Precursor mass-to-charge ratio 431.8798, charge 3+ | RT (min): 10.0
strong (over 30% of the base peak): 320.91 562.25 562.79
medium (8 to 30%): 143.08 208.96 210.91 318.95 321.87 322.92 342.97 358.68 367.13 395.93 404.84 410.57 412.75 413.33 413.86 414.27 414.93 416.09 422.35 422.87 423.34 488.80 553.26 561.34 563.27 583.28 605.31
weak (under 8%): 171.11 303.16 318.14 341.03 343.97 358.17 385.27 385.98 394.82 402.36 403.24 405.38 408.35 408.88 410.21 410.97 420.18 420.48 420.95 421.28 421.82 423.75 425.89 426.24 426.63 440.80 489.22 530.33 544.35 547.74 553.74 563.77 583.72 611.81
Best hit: no confident match
Observed mass: 1292.618 Da

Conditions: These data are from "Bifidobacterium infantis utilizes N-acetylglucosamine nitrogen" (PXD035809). Species listed for the study: Bifidobacterium longum subsp. infantis and Bifidobacterium longum subsp. infantis ATCC 15697 = JCM 1222 = DSM 20088. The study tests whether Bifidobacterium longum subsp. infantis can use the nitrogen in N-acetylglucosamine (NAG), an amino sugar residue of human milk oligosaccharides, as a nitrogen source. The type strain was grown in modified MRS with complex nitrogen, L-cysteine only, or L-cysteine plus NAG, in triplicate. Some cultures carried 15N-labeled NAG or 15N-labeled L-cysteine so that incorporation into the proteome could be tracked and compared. Sample conditions: strain: ATCC 15697 (UMA 272); material: cells; medium: modified MRS with L-cysteine 0.03% only; time: mid-exponential phase. Enzyme used for proteolysis: trypsin. Instrument: Orbitrap Fusion. Fragments were measured at unit resolution, so match them within 0.5 m/z.